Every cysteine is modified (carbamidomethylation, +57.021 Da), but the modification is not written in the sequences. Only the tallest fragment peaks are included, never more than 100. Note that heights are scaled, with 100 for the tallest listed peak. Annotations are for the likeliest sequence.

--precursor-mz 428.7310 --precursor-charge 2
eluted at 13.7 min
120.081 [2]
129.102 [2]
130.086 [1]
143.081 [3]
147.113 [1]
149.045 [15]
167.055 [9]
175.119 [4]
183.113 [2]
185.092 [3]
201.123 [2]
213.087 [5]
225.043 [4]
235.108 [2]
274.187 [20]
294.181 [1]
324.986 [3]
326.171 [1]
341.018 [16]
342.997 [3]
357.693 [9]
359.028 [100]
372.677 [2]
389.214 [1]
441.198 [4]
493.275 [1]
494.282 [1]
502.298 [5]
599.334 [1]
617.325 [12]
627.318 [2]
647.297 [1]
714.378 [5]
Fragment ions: 175.12 y1 +R, 274.19 y2 +V, 389.21 y3 +D, 502.30 y4 +L, 617.33 y5 +D, 714.38 y6 +P, 357.69 y6++, 143.08 b2 +AA, 326.17 internal PDL, 441.20 internal PDLD
Putative peptide: AAPDLDVR 99%
Molecular formula: C36H61N11O13 | Cleavages seen: 6 of 7 | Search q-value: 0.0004 | Source protein: Oxytocin-neurophysin 1 (OXT, P01178)

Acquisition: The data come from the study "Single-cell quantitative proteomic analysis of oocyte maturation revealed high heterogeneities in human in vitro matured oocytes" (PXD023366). The sample comes from Homo sapiens. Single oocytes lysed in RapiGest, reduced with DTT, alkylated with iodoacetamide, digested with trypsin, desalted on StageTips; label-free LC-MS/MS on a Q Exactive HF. The peptides come from proteins digested with trypsin. Fragmentation: HCD; instrument: Q Exactive HF.